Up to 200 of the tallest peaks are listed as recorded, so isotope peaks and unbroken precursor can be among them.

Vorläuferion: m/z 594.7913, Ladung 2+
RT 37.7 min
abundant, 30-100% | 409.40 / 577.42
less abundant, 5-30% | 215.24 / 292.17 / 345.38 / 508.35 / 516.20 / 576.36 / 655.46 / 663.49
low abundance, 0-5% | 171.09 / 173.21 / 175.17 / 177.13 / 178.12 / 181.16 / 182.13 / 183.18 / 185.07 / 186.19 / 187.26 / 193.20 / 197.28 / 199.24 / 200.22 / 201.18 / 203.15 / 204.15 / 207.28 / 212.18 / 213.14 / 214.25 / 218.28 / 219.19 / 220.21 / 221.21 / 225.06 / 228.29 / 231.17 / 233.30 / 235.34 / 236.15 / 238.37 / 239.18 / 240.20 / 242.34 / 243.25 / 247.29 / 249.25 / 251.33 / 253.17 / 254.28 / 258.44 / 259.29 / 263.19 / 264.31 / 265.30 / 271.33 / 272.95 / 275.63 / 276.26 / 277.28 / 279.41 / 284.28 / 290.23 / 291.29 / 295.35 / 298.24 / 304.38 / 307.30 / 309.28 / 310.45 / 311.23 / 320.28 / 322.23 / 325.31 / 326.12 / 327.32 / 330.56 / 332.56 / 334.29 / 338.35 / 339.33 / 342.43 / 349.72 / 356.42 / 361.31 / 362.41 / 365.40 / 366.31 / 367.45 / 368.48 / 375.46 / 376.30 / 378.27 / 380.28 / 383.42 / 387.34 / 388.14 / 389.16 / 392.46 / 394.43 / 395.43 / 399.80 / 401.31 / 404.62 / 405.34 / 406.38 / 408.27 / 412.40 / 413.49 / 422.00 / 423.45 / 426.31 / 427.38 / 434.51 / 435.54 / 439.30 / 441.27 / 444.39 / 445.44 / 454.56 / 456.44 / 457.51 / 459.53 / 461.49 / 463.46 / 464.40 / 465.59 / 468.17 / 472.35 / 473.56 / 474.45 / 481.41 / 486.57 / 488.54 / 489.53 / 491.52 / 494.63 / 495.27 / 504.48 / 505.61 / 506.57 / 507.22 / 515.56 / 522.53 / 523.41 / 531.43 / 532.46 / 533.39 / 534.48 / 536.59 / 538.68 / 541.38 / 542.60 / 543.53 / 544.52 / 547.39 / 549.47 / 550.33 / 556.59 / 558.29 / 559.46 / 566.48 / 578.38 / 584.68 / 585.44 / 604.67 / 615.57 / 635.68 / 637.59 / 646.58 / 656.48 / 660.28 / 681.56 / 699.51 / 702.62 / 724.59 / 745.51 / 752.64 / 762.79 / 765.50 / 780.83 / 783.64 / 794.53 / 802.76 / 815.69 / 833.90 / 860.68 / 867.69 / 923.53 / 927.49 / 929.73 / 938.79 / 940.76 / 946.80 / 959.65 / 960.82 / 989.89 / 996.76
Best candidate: ELYQFVSM[+15.9949]R (near certain)
Elemental formula: C53H81N13O16S
Theoretical neutral mass: 1187.5645 Da
Precursor error: +3.0 ppm
Share of listed intensity explained: 18%
Bond coverage: 5 of 8
From protein: Mitochondrial glutathione transporter SLC25A40 (Slc25a40, Q8BGP6)
Protein positions: 179-187
Protein's organism: Mus musculus
What each peak is:
y1 175.17
a2 215.24
y3 409.40
y4 508.35
b4 534.48
y5 655.46
y5 iso1 656.48
b5-H2O 663.49
y6 783.64

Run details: This one is from Mus musculus. The proteins had been digested by trypsin. Mass spectrometer LTQ Orbitrap Elite, fragmentation CID. Fragments were measured at unit resolution, so match them within 0.5 m/z.